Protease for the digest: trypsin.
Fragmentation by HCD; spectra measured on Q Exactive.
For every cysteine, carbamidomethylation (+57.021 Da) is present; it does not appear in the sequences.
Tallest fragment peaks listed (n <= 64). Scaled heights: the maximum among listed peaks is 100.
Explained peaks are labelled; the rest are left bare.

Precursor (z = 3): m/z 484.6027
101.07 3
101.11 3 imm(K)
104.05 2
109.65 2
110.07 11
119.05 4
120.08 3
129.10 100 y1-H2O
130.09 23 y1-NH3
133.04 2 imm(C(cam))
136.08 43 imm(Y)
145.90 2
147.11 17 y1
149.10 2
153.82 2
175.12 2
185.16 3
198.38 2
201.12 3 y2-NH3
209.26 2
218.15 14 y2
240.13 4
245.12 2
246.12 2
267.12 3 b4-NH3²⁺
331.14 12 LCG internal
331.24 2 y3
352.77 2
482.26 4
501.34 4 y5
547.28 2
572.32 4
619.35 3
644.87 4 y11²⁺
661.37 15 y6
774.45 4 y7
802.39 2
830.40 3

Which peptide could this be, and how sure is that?
YKEEKLCGLLAK
Posterior probability: 99%

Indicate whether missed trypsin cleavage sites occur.
n = 2; after K2 and K5.

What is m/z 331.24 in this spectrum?
The peak at m/z 331.24 is assigned to y3, which represents the last 3 residues (LAK), charge 1+.

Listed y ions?
y1, y2, y3, y5, y6, y7 and y11.